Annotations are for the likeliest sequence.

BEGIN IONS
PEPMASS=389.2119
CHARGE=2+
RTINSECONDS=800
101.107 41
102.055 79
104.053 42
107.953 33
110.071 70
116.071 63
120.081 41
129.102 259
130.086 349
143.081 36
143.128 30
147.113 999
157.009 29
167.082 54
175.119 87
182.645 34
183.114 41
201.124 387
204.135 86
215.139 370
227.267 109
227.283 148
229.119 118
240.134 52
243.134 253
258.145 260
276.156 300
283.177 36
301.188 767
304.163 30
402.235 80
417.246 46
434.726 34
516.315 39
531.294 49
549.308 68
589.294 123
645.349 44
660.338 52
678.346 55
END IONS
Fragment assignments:
y1 +K: 147.113
y2 +G: 204.135
y3 +P: 301.188
y4 +T: 402.235
y5 +F: 549.308
y6 +E: 678.346
b2 +VE: 229.119
y1-H2O: 129.102
y1-NH3: 130.086
y3-H2O: 283.177
y5-H2O: 531.294
y6-H2O: 660.338
a2: 201.124
K immonium: 101.107
E immonium: 102.055
F immonium: 120.081
Call: VEFTPGK
ID confidence: 0.99
Mods: none
Mass error: +3.1 ppm
Share of listed intensity explained: 60%
Bonds covered: 6 of 6
Neutral mass: 776.409 Da
Order not fixed by the main ion series: none

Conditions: The sample was digested using trypsin. Fragmentation = HCD.